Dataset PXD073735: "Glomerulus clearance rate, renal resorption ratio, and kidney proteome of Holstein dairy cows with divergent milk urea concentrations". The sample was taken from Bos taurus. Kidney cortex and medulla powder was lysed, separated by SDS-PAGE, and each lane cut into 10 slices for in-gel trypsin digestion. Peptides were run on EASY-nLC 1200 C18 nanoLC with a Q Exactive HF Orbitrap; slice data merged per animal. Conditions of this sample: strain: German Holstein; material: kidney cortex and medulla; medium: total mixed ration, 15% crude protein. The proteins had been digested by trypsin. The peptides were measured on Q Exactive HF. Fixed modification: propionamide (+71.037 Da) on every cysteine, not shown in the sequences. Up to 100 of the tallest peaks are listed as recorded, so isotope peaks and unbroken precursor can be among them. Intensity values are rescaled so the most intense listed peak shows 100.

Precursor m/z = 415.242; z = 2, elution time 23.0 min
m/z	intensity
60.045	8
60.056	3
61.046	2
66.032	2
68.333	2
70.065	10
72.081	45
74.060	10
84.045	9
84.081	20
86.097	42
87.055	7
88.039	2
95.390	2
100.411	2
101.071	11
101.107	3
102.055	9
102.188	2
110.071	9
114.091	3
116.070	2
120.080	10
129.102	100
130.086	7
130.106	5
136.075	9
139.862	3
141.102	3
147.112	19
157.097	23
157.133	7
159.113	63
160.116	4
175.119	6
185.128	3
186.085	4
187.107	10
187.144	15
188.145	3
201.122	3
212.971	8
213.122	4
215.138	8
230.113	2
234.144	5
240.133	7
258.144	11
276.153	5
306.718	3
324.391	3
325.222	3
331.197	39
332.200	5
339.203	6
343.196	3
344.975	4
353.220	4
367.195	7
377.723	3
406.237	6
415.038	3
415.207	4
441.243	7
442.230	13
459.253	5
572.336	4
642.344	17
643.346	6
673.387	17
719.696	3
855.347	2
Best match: GVTIQPSK (almost certain, 99%)
PTMs: none | Elemental formula: C36H64N10O12 | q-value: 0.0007 | Source protein: Large ribosomal subunit protein uL15m (MRPL15, Q0VC21) | Position in protein: 127-134 | Taxon: Bos taurus | Observed mass: 828.469 Da | Residues the ladder does not order: G1-V2
What each peak is: y1 at 147.11 | y2 at 234.14 | y3 at 331.20 | y4 at 459.25 | y5 at 572.34 | y6 at 673.39 | b2 at 157.10 | b3 at 258.14 | y1-NH3 at 130.09 | y4-H2O at 441.24 | y4-NH3 at 442.23 | y7-H2O²⁺ at 377.72 | b3-H2O at 240.13 | b4-H2O at 353.22 | a2 at 129.10 | prec-H2O²⁺ at 406.24 | internal TI-CO at 187.14 | internal VT at 201.12 | internal TI at 215.14 | internal IQP at 339.20 | internal TIQ at 343.20 | Imm-S at 60.05 | Imm-P at 70.07 | Imm-V at 72.08 | Imm-T at 74.06 | Imm-Q-NH3 at 84.05 | Imm-K-NH3 at 84.08 | Imm-L/I at 86.10 | Imm-Q at 101.07 | Imm-K at 101.11 | a2 iso1 at 130.11 | internal TI-CO iso1 at 188.15 | y3 iso1 at 332.20